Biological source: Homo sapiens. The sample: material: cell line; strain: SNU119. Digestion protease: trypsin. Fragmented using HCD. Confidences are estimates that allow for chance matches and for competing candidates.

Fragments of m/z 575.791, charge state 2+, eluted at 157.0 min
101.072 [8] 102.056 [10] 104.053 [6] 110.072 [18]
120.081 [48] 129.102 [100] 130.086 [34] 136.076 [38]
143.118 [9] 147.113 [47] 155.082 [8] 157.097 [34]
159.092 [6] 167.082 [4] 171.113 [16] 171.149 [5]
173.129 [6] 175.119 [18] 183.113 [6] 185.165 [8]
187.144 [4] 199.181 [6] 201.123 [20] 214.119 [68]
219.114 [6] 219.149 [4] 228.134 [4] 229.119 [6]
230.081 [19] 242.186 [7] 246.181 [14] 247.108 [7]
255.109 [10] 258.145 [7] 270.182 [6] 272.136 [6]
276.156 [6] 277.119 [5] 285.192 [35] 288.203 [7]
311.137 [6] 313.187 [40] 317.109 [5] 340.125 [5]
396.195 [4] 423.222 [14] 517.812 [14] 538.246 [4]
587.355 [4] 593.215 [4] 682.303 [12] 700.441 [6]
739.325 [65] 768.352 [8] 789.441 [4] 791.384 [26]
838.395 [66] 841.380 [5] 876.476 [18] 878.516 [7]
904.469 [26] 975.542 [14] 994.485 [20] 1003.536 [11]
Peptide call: [Carbamyl]-IGVVGGSDFEK
ID confidence: very high, 99%
Modified residues: carbamylation on the N-terminus; Calculated mass: 1149.5666 Da; Matched intensity: 58%; Cleavages seen: 9 of 10; From protein: Phosphomannomutase 2 (PMM2, O15305); Position in protein: 41-51; Species: Homo sapiens
Assignments:
- imm. E, 102.056
- imm. F, 120.081
- a1, 129.102
- y1-NH3, 130.086
- y1, 147.113
- b1, 157.097
- b2, 214.119
- y2-H2O, 258.145
- y2, 276.156
- FE internal, 277.119
- a3, 285.192
- b3, 313.187
- GGSD internal, 317.109
- y3, 423.222
- y4, 538.246
- y6, 682.303
- y7, 739.325
- y8, 838.395
- y10, 994.485